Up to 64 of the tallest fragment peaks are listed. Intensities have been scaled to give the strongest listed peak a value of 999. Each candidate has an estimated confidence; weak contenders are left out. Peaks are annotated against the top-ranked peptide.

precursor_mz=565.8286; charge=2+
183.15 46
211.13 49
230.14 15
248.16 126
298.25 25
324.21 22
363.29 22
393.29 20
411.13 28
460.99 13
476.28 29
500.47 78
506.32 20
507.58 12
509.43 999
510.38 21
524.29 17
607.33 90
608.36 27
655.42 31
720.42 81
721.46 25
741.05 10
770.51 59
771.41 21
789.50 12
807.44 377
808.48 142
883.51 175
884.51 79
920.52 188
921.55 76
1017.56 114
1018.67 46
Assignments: y2 +TK 248.16, y3 +D 363.29, y4 +L 476.28, y5 +M 607.33, y6 +I 720.42, y7 +S 807.44, y8 +I 920.52, y9 +P 1017.56, y9^2 509.43, b2 +IP 211.13, b3 +I 324.21, b4 +S 411.13, b5 +I 524.29, b6 +M 655.42, b8 +LD 883.51, y2-H2O 230.14, y7-H2O 789.50, y9-H2O^2 500.47, b4-H2O 393.29, b5-H2O 506.32, a2 183.15, y5 iso1 608.36, y6 iso1 721.46, y7 iso1 808.48, b8 iso1 884.51, y8 iso1 921.55, y9 iso1 1018.67
Peptide: IPISIMLDTK [firm]
Chemical formula: C51H91N11O15S | Precursor mass error: +0.9 ppm | Explained intensity: 95% | Bonds covered: 8 of 9 | Source protein: Pyruvate kinase (pyk, Q601E7) | Organism: Mesomycoplasma hyopneumoniae | Neutral mass: 1129.643 Da | Order not fixed by the main ion series: T9-K10

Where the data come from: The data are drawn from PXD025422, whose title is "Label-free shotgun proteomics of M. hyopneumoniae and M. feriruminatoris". The study covers Mesomycoplasma hyopneumoniae 232 and Mycoplasma feriruminatoris. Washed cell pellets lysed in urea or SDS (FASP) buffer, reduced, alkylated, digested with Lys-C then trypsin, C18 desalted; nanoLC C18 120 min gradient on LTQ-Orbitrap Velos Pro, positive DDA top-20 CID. Proteolytic enzyme: trypsin. Mass spectrometer LTQ Orbitrap Velos, fragmentation CID. Expect fragment mass errors of up to 0.5 m/z.